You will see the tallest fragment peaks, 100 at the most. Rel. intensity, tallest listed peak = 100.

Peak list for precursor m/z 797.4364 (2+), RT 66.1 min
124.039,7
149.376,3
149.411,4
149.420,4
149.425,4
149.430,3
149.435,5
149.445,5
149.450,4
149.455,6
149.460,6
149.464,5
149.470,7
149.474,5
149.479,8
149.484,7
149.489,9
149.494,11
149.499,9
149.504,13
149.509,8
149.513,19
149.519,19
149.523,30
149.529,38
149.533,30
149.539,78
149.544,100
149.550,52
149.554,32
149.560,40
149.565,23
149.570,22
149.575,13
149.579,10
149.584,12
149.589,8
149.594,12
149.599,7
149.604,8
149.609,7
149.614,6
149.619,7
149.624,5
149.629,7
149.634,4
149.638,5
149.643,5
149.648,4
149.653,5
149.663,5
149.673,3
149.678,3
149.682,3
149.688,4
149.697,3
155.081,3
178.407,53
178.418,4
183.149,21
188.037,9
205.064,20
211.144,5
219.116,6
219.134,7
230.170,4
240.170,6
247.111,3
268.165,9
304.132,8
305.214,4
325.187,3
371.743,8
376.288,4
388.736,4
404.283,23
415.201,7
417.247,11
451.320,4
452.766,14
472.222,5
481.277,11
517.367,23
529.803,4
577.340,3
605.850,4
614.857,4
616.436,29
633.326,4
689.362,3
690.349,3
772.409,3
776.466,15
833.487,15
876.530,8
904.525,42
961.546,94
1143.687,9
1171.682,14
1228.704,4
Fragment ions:
- y2, 219.134
- y6, 633.326
- y7, 690.349
- b1, 404.283
- b2, 517.367
- b3, 616.436
- b4, 776.466
- b5, 833.487
- b6, 904.525
- b7, 961.546
- b9, 1171.682
- b10, 1228.704
- a1, 376.288
- a6, 876.530
- a9, 1143.687
- int(GPI), 268.165
- int(GM(+15.99)V), 304.132
- int(GPIG), 325.187
- int(PIGM(+15.99)), 415.201
- intact tag, 305.214
Rank 1: (+304.21)-VLVC(+57.02)GAGPIGM(+15.99)VT
Confidence: 99%
Modified residues: a TMTpro tag on the N-terminus, carbamidomethylation on C4 and oxidation on M11; Matched intensity: 25%; Bond coverage: 10 of 12; Source protein: Sorbitol dehydrogenase (SORD, Q00796); Location: 176-188; Organism: Homo sapiens; Measured neutral mass: 1592.858 Da; Specificity: one end was not made by the enzyme; Order not shown by the fragments: P8-I9, V12-T13

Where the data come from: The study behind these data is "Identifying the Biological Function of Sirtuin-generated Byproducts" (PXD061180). Taxon: Homo sapiens. Conditions of this sample: strain: HCT116; material: cell lysate; extract: soluble fraction after 48-58 °C heat gradient; multiplexed treatments: water control, O-acetyl-ADP-ribose, ADP-ribose, nicotinamide, NAD, AMP (1 mM each). The digesting enzyme was trypsin. The instrument in this experiment was Orbitrap Fusion Lumos; ions were fragmented by HCD.